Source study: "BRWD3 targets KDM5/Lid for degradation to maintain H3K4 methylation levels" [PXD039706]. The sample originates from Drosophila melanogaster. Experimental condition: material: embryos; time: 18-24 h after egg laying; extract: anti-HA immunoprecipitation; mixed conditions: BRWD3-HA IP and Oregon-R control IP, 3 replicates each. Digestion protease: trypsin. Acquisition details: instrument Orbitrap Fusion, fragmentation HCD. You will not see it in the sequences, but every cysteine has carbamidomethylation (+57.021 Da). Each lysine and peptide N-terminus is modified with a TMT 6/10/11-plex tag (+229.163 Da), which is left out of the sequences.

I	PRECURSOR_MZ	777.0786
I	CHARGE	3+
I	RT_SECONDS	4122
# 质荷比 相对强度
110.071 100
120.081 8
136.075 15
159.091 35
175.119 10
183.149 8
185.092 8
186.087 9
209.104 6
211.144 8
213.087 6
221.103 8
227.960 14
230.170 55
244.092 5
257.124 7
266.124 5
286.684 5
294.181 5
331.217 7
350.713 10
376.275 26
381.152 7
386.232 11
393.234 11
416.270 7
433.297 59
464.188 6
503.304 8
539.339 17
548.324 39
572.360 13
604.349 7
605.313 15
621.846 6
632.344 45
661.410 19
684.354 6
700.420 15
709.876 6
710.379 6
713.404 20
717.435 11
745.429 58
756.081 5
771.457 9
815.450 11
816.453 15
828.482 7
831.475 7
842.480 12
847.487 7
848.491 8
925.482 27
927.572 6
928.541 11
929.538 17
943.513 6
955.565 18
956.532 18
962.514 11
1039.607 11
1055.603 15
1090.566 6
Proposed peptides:
* TLQQAGQVWYPDSSYK, very high, 99%
Mods: only the fixed ones; Formula: C101[13C]8H163N23[15N]2O31; Monoisotopic mass: 2328.2156 Da; Error: -0.7 ppm; Explained intensity: 30%; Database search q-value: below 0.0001; Protein match: Acetyl-CoA carboxylase, isoform A (Acc, A1Z784); Neutral mass: 2328.214 Da; Order not fixed by the main ion series: L2-Q3, W9-Y10, P11-D12
Peak assignments: 136.075 [Imm-Y], 159.091 [Imm-W], 230.170 [cleaved tag], 257.124 [QAG internal], 331.217 [b_1], 376.275 [y_1], 539.339 [y_2], 572.360 [b_3], 700.420 [b_4], 713.404 [y_4], 771.457 [b_5], 828.482 [b_6], 925.482 [y_6], 928.541 [a_7], 956.532 [b_7], 1055.603 [b_8]